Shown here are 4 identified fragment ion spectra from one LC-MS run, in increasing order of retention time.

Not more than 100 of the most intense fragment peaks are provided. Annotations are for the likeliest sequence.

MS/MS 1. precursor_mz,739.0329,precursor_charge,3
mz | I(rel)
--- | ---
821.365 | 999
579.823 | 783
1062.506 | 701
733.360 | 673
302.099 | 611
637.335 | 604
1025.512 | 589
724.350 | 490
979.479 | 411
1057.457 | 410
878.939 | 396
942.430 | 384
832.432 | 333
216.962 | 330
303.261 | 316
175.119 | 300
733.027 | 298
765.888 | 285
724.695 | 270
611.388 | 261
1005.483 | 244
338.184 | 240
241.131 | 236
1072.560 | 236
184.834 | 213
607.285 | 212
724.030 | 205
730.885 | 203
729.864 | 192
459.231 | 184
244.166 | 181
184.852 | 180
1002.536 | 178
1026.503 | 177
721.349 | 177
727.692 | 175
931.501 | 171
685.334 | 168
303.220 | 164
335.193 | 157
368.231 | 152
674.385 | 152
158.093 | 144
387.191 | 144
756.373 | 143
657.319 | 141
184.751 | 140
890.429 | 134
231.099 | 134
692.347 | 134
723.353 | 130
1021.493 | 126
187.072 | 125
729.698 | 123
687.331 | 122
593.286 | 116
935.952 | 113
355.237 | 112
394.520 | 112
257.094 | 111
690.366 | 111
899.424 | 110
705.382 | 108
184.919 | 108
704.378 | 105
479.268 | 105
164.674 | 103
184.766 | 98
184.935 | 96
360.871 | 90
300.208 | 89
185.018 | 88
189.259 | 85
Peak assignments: 175.119 y1 +R; 704.378 y7; 832.432 y9 +GA; 931.501 y10 +V; 1002.536 y11 +A; 579.823 y12++ +R; 637.335 y13++ +D; 765.888 y16++ +GAE; 878.939 y18++ +PE; 935.952 y19++ +N; 979.479 y20++ +S; 459.231 b4; 685.334 b6 +PE; 942.430 b9 +GAE; 1057.457 b10 +D; 607.285 b11++ +R; 692.347 b13++ +AV; 756.373 b15++ +GA; 899.424 b18++ +QAS; 158.093 y1-NH3; 241.131 b2-NH3; 724.350 b7-H2O; 890.429 b18-H2O++; 733.027 p-H2O+++; 733.360 p-NH3+++; 187.072 internal EG
Best match: TRSNPEGAEDRAVGAQASVGSR (0.99)
Formula: C87H147N33O35; Error: +1.4 ppm

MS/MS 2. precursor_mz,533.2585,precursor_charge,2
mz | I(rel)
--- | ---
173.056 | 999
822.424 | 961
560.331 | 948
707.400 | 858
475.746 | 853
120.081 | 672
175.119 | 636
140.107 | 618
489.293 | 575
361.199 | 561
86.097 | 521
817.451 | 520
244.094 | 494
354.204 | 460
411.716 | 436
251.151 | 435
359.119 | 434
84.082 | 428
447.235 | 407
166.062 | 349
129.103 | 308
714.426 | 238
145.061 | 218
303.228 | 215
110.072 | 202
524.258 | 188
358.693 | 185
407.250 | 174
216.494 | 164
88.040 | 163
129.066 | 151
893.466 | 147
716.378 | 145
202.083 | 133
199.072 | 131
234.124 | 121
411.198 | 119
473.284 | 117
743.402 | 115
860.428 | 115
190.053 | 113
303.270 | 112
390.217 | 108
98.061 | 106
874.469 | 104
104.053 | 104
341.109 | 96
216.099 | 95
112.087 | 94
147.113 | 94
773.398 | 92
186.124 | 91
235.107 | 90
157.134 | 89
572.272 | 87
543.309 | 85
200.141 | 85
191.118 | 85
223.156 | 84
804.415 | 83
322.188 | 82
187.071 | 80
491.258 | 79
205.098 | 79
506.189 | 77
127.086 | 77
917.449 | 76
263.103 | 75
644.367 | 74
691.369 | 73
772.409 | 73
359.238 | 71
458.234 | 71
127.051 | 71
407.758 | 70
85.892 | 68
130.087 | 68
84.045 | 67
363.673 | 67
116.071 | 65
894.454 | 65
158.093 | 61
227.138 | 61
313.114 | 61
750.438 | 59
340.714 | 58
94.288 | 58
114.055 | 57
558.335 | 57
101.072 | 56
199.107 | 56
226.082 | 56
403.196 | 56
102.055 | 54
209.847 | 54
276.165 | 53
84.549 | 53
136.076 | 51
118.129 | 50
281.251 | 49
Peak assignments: 175.119 y1 +R; 361.199 y2 +W; 489.293 y3 +K; 560.331 y4 +A; 707.400 y5 +F; 354.204 y5++; 822.424 y6 +D; 411.716 y6++; 893.466 y7 +A; 447.235 y7++; 475.746 y8++ +G; 173.056 b2 +DG; 244.094 b3 +A; 359.119 b4 +D; 506.189 b5 +F; 158.093 y1-NH3; 543.309 y4-NH3; 804.415 y6-H2O; 226.082 b3-H2O; 341.109 b4-H2O; 88.040 a1; 145.061 a2; 216.099 a3; 524.258 p-H2O++; 101.072 internal GA-CO; 129.066 internal GA; 187.071 internal AD; 200.141 internal AK; 235.107 internal DF-CO; 263.103 internal DF; 84.082 Imm-K-NH3; 112.087 Imm-R-NH3; 120.081 Imm-F
Best match: DGADFAKWR (0.99)
Formula: C48H68N14O14; Error: -1.4 ppm

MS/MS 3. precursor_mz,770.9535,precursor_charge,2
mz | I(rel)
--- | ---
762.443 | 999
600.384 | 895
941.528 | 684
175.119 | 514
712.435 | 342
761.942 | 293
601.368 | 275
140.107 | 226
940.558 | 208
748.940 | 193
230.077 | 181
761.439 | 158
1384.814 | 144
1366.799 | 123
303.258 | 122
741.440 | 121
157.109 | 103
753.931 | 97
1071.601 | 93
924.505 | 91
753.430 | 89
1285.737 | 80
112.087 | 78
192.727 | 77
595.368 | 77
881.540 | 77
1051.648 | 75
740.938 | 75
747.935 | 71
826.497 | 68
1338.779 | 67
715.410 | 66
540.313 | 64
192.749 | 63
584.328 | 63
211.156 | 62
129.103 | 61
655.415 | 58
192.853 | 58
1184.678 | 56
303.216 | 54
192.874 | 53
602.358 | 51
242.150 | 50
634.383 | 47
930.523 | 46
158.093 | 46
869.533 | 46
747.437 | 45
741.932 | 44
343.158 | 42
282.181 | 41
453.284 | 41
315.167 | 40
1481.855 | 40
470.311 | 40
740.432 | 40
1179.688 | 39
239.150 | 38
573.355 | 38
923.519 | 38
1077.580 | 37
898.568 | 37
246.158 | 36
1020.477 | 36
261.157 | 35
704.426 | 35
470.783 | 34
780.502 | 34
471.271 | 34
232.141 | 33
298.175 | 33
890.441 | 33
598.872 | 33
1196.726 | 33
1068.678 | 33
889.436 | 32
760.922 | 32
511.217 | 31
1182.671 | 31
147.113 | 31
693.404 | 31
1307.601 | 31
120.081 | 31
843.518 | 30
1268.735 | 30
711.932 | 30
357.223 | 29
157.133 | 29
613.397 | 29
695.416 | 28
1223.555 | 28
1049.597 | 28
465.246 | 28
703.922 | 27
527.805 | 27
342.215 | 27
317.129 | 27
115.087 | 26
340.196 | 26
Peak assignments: 175.119 y1 +R; 246.158 y2 +A; 600.384 y5 +IQL; 715.410 y6 +D; 843.518 y7 +K; 940.558 y8 +P; 470.783 y8++; 1071.601 y9 +M; 1184.678 y10 +I; 1285.737 y11 +T; 1384.814 y12 +V; 357.223 b3 +RVT; 470.311 b4 +I; 826.497 b7 +MPK; 941.528 b8 +D; 471.271 b8++; 527.805 b9++ +I; 1182.671 b10 +Q; 1366.799 b12 +LA; 157.109 y1-H2O; 158.093 y1-NH3; 342.215 y3-NH3; 239.150 b2-NH3; 340.196 b3-NH3; 453.284 b4-NH3; 584.328 b5-NH3; 923.519 b8-H2O; 924.505 b8-NH3; 761.942 p-H2O++; 762.443 p-NH3++; 242.150 internal IQ; 695.416 internal PKDIQL; 112.087 Imm-R-NH3
Best match: RVTIMPKDIQLAR (0.99)
Formula: C67H121N21O18S; Error: +0.3 ppm

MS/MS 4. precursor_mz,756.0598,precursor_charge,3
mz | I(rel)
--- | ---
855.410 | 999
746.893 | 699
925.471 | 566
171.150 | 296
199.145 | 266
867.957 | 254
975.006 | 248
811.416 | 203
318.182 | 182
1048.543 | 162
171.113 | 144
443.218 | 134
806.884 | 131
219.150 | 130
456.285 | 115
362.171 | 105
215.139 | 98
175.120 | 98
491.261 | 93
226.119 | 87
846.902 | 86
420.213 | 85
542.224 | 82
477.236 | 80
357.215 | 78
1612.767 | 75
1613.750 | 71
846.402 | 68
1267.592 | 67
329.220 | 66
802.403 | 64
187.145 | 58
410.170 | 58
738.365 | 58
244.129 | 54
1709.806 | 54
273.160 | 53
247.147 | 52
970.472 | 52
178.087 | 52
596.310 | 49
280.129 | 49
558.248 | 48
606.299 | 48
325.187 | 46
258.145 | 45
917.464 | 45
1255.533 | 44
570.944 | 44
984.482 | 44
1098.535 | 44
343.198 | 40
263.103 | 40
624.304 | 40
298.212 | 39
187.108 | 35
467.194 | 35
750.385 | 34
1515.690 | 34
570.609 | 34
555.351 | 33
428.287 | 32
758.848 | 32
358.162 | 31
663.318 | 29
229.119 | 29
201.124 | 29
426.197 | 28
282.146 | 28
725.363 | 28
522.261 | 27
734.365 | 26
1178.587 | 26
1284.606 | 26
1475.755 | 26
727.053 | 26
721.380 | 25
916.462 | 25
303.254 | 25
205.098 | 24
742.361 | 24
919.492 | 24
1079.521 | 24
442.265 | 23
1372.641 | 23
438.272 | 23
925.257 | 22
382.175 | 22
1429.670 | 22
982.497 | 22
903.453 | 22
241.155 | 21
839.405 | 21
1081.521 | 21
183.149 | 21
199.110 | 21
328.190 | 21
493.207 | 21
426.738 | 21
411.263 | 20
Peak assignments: 175.120 y1 +R; 426.738 y7++; 491.261 y8++ +E; 746.893 y13++; 811.416 y14++ +E; 867.957 y15++ +L; 925.471 y16++ +D; 975.006 y17++ +V; 1048.543 y18++ +F; 171.113 b2 +AV; 318.182 b3 +F; 1079.521 y9-NH3; 1178.587 y10-NH3; 1475.755 y13-NH3; 802.403 y14-H2O++; 916.462 y16-H2O++; 750.385 p-NH3+++; 328.190 internal VDL; 358.162 internal DLE; 362.171 internal FVD; 443.218 internal VVDE
Best match: AVFVDLEPTVVDEVRTGTYR (0.90)
Formula: C101H160N26O33; Error: -2.9 ppm

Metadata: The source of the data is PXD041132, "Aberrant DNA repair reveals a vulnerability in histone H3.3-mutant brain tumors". The sample was sourced from Homo sapiens. The study asks how pediatric glioma histone H3.3 mutations (K27M, G34R, G34V) affect histone modifications alongside aberrant DNA repair. U2OS cells expressing SNAP-tagged wild-type or mutant H3.3 were extracted, and histone bands were profiled for post-translational modifications by label-free LC-MS/MS, with solvent blanks included. Recorded for this sample: strain: U2OS; material: cells (histone gel bands from total extract). Digestion: trypsin. Instrument: Q Exactive HF, HCD.